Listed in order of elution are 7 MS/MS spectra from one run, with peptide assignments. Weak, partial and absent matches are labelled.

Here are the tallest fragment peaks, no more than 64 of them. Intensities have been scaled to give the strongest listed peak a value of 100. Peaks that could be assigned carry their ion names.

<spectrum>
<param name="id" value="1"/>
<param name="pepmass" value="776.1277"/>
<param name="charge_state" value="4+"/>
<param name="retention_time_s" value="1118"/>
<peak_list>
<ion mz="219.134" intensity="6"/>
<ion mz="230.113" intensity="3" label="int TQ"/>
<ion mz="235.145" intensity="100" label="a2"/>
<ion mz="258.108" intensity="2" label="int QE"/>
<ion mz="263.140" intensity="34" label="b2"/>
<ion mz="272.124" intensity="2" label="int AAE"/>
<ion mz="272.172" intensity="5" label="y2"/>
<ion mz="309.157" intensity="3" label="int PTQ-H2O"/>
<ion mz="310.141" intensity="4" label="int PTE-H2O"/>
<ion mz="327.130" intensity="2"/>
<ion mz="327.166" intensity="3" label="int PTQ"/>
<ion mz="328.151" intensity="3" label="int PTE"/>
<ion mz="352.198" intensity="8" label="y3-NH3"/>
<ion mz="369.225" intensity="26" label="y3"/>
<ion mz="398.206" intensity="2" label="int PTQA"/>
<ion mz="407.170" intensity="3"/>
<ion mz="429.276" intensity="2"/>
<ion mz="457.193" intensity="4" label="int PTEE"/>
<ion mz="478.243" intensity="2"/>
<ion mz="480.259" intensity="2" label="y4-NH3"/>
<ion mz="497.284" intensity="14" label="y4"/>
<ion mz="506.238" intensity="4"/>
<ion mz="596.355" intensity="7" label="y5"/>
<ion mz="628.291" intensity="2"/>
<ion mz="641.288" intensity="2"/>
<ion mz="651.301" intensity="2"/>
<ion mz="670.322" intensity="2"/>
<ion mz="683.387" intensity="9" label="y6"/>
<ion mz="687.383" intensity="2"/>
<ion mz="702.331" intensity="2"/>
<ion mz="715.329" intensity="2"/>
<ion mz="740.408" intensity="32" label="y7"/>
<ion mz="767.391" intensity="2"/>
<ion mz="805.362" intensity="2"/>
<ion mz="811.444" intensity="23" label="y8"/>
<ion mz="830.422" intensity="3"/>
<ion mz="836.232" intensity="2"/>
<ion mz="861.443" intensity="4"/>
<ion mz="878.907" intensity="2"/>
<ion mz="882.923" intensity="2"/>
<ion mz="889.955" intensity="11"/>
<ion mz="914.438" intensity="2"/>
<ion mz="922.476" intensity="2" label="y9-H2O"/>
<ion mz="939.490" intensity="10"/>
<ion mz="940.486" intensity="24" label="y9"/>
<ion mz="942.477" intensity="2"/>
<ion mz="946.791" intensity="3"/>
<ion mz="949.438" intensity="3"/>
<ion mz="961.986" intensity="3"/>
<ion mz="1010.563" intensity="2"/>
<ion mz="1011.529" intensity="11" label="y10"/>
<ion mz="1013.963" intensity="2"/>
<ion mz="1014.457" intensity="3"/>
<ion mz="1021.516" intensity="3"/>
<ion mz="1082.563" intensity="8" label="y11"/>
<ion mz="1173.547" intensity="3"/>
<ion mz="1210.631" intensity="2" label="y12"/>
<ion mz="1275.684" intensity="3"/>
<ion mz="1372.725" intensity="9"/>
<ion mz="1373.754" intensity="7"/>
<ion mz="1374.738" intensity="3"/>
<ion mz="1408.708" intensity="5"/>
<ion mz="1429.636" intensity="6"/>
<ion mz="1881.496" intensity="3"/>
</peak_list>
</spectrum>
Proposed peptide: YVPTEEEMNRGKQEPTQAAEAGSVQPPR with an M+2 precursor (prob. 70%); or YVPTEEEMN(deam)RGKQEPTQAAEAGSVQPPR with an M+1 precursor (prob. 15%); or something else (prob. 15%)
The 1 Da shift has two readings: isotope or deamidation.

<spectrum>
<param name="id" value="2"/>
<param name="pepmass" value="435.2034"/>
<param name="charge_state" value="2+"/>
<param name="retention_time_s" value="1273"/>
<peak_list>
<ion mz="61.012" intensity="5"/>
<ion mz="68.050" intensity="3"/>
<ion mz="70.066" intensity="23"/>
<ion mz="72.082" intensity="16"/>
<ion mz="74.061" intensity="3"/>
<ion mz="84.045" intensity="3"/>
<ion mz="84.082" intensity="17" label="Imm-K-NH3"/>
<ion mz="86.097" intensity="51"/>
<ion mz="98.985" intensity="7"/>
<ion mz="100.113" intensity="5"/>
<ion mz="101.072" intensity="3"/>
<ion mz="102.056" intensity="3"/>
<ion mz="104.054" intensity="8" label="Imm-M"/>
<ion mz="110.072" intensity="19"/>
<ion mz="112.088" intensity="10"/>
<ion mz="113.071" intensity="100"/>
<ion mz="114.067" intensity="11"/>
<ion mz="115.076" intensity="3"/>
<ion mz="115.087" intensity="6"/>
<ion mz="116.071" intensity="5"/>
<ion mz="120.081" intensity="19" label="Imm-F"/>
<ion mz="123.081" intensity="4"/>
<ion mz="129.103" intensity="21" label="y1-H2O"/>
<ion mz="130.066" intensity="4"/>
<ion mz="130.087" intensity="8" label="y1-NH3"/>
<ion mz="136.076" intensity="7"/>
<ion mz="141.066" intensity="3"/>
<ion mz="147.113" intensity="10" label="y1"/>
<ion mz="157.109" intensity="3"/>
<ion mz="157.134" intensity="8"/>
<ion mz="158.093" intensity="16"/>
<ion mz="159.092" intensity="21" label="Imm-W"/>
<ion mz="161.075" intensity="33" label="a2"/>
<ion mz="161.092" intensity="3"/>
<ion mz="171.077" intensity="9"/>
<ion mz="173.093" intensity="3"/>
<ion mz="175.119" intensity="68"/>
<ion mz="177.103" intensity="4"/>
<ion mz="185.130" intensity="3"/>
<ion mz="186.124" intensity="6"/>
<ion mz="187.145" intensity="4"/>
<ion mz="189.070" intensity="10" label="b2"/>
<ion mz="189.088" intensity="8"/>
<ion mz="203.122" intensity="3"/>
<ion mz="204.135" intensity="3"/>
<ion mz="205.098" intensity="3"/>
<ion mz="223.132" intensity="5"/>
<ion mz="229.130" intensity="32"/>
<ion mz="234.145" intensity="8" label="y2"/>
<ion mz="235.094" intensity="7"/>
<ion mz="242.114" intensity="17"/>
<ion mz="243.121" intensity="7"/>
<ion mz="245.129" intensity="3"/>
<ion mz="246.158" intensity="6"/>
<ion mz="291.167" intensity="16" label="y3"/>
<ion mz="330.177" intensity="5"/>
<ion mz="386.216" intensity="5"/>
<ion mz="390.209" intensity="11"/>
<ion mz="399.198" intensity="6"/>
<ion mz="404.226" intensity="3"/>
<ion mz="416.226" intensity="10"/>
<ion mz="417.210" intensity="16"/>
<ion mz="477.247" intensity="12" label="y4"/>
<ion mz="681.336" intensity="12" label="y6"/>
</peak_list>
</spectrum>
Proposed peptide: GMGFWGSK (prob. 80%); or something else (prob. 20%)

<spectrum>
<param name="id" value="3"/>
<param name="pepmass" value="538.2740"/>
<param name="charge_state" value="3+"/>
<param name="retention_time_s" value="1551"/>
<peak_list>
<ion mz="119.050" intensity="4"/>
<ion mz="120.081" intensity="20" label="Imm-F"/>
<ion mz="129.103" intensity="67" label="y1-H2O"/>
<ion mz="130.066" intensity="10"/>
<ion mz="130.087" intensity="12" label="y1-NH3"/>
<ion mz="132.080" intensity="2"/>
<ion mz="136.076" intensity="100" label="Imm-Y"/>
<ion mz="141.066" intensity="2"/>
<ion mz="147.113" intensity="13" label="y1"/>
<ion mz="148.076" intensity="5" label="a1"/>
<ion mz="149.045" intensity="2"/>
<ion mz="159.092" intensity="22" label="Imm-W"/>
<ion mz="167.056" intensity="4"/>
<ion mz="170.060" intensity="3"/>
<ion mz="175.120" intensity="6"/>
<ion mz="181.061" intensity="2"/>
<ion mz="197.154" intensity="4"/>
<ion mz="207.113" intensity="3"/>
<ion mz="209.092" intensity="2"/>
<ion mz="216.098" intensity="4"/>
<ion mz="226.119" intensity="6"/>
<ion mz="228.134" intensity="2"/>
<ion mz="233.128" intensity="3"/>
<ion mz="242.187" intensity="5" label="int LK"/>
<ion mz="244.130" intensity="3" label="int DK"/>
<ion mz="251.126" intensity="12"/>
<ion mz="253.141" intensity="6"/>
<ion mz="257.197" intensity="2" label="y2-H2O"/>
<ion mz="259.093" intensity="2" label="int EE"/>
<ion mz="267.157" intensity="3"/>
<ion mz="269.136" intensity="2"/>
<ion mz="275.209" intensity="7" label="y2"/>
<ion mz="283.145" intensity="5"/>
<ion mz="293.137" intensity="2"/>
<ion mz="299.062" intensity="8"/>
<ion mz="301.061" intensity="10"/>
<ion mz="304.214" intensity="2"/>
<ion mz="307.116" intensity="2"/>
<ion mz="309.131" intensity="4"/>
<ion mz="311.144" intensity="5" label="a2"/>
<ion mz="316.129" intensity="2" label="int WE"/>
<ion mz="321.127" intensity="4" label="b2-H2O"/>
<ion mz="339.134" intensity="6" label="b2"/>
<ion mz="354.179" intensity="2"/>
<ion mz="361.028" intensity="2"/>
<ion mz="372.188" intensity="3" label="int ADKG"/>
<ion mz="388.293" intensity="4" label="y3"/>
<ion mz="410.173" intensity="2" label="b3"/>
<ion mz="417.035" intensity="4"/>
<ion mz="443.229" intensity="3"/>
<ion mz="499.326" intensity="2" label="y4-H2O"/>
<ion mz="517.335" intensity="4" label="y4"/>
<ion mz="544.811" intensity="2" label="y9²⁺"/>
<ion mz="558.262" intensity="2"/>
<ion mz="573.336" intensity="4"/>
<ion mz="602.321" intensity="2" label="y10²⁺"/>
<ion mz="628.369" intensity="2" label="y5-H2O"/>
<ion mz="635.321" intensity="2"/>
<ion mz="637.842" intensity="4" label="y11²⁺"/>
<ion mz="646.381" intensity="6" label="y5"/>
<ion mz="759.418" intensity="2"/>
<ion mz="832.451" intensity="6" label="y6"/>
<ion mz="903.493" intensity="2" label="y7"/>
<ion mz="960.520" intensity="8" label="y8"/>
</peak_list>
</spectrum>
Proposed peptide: (fo)-FYADKGAWEELKK (prob. 80%); or something else (prob. 20%)

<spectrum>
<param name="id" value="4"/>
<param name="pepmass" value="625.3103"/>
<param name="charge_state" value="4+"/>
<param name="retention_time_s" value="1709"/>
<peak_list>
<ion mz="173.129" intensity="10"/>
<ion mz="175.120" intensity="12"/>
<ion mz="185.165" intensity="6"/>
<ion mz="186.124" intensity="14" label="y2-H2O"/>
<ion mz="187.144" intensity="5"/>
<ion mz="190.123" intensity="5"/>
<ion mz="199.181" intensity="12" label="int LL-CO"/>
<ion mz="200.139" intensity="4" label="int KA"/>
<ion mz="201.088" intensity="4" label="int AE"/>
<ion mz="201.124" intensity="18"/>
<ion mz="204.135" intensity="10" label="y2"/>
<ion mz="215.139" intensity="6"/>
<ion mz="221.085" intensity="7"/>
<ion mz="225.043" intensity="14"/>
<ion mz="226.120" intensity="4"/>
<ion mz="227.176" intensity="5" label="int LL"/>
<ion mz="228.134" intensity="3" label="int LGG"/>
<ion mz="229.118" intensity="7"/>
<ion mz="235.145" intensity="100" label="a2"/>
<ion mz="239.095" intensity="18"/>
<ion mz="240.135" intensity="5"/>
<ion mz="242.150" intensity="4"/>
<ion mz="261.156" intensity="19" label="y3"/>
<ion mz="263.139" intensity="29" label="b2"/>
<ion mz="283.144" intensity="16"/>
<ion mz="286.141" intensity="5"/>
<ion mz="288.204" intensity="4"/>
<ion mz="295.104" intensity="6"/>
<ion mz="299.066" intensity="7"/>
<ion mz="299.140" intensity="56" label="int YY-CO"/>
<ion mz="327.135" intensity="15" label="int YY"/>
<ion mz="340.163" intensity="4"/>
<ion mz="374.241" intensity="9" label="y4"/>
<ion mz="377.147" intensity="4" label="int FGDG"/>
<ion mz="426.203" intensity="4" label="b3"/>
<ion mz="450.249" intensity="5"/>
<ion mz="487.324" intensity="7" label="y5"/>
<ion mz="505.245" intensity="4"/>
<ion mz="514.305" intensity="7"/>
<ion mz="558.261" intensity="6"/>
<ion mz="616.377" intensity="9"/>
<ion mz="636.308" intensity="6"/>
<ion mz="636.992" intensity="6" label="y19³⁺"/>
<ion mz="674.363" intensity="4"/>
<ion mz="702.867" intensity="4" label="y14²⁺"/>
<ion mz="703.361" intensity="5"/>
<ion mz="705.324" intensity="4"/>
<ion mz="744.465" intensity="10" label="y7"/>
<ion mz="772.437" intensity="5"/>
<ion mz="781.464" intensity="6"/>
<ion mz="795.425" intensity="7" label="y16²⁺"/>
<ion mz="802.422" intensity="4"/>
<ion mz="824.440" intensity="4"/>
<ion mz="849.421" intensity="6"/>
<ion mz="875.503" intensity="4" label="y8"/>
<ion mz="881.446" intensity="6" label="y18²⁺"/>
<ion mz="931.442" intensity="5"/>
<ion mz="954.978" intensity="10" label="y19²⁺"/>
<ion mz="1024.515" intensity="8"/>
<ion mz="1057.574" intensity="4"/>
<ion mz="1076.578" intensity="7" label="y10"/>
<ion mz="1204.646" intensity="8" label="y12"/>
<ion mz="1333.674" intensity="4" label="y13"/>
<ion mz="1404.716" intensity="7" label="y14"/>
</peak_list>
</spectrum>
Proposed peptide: YVYYFGDGKAEGASNMKELLGGK with an M+1 precursor (prob. 99%)
Share of listed intensity explained: 59%
Order not shown by the fragments: Y1-V2, G6-D7, G8-K9, G12-A13, S14-N15, K17-E18, G22-K23

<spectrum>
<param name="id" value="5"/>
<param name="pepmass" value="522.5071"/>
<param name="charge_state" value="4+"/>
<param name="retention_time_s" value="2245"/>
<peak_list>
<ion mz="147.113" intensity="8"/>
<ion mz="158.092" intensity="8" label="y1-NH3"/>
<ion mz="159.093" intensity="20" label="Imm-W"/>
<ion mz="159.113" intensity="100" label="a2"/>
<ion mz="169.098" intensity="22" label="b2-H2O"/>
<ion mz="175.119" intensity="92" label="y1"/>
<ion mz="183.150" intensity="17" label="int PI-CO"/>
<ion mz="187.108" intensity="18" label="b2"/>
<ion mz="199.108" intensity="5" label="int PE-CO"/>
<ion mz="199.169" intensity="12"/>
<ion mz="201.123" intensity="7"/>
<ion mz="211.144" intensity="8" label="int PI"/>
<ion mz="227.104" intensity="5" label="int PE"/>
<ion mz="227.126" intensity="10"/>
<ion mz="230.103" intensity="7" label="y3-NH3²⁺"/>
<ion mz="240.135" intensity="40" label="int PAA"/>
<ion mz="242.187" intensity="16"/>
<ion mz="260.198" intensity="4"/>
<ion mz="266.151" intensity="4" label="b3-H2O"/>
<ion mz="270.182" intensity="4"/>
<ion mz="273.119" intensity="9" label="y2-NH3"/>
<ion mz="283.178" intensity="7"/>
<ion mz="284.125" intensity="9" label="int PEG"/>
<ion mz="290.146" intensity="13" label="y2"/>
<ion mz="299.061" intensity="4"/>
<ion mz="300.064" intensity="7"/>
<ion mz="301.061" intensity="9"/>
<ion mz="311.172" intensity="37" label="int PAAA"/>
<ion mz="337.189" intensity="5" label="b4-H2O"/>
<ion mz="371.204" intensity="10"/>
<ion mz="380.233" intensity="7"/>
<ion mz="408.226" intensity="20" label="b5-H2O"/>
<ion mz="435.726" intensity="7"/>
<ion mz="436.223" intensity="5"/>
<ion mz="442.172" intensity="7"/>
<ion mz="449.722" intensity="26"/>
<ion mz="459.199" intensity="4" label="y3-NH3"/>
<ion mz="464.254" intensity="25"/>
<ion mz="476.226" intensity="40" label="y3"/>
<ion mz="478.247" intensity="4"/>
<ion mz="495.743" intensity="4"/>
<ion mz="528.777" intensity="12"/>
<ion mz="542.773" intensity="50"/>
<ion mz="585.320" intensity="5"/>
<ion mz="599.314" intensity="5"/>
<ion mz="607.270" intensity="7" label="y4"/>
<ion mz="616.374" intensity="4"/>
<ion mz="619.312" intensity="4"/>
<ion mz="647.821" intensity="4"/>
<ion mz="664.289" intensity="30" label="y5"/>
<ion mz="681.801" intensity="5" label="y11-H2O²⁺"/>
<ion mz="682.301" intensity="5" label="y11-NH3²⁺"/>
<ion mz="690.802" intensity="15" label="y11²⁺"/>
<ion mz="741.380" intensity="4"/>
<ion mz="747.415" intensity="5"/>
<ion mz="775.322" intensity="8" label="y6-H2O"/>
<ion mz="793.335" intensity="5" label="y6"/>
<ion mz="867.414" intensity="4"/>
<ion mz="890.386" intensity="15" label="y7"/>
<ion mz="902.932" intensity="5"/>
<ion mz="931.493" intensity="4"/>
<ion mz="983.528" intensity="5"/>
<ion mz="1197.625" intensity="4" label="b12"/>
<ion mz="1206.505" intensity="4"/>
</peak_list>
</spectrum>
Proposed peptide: SVPAAAPIPIELPEGMWDR and a potassium ion in place of a proton (+37.956 Da), position not fixed by the fragments (prob. 90%)

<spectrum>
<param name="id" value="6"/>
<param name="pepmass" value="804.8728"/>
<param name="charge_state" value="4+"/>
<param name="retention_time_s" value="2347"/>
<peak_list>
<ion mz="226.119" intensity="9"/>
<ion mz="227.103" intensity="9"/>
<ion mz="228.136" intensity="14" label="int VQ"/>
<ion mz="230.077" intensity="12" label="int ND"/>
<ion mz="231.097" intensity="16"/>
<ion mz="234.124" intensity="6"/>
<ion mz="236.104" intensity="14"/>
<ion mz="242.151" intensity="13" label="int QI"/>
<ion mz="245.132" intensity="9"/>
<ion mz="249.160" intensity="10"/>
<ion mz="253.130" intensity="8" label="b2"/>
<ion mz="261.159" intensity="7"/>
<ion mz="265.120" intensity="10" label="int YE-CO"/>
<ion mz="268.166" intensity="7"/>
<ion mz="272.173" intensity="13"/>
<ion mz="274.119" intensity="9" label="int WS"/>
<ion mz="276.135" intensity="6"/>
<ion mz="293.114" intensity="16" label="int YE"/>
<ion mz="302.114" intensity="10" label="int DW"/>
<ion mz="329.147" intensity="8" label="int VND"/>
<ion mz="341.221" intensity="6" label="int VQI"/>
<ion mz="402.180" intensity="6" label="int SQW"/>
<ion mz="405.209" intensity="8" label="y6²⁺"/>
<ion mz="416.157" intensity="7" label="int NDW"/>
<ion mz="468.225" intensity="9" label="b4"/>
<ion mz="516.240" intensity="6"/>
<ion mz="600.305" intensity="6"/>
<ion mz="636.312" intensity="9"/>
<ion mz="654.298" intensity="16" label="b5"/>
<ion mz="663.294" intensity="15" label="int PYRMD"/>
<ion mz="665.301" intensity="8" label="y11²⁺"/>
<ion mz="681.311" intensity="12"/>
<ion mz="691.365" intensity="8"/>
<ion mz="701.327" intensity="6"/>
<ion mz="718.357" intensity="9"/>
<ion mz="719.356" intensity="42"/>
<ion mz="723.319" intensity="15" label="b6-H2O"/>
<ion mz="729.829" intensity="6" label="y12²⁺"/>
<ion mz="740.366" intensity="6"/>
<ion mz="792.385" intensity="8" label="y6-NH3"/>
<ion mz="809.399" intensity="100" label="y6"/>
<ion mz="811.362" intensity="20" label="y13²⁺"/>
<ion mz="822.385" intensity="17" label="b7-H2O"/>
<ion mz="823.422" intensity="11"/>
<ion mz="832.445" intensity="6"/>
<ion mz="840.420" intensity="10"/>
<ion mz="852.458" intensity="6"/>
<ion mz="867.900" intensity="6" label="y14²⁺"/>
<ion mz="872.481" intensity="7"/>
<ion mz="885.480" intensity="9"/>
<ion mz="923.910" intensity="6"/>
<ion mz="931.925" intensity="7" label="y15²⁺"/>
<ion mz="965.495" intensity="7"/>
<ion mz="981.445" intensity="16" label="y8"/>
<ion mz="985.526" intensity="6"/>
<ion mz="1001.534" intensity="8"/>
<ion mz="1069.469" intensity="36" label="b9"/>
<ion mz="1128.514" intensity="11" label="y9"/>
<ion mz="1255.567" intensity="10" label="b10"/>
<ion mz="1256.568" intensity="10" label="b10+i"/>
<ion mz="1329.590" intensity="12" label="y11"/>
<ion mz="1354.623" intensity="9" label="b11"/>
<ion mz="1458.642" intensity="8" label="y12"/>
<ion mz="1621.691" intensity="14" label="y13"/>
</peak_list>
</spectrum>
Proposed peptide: VH(ox)SQWSVNDWVQIYESNFGDPYRMDK (prob. 75%); or something else (prob. 25%)

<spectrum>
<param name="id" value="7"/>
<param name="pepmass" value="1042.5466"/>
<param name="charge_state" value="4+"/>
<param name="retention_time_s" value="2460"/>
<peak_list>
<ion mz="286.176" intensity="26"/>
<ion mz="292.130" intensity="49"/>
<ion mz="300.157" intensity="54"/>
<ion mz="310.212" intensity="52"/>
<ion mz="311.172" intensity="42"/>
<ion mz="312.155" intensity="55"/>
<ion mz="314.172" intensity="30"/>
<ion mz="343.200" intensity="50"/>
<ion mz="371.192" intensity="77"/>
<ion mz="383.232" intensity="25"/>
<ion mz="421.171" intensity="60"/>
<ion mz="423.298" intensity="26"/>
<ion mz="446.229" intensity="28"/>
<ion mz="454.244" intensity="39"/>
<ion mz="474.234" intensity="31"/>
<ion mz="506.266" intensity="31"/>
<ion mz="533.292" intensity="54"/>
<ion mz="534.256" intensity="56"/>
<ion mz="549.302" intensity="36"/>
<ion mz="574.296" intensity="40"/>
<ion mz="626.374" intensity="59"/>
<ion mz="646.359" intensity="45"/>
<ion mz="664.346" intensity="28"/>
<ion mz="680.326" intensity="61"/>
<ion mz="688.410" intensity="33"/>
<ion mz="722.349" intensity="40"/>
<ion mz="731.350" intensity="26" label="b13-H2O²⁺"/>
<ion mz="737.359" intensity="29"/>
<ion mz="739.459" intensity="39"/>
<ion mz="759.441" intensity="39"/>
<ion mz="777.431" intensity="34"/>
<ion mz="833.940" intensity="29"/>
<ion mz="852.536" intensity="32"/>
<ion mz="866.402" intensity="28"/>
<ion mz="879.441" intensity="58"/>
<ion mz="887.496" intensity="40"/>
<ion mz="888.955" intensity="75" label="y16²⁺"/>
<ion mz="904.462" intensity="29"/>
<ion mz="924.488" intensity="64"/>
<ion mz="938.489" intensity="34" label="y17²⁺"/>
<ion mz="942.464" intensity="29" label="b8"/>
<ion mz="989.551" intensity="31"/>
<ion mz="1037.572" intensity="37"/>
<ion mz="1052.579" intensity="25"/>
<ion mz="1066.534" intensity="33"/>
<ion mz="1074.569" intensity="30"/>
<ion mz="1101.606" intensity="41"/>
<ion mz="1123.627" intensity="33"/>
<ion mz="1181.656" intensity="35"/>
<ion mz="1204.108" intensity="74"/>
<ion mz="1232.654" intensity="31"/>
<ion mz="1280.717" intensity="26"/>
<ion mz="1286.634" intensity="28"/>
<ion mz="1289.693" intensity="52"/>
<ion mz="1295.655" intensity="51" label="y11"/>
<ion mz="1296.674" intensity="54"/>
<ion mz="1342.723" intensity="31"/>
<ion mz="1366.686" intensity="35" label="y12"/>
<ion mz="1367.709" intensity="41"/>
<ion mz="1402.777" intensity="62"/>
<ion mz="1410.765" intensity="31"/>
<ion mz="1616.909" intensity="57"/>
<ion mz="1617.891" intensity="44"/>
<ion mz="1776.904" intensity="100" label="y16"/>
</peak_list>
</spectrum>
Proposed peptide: LYTLQDHASFTTTLVDVLASLVPVDVASYDELNPTTKK with an M+2 precursor (prob. 55%); or something else (prob. 45%)

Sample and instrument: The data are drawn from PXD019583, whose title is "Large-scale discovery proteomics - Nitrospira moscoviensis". Sample species: Nitrospira moscoviensis. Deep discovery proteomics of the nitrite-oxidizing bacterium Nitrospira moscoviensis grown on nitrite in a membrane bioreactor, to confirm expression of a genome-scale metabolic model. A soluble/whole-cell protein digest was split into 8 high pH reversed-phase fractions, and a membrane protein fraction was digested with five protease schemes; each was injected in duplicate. Sample details: strain: M-1; genome: NZ_CP011801.1; material: cells; medium: NOB mineral salts medium with nitrite; setting: membrane bioreactor, steady state; extract: membrane protein fraction (DDM solubilised). Cleavage enzyme: trypsin. The experiment used Q Exactive as its mass spectrometer.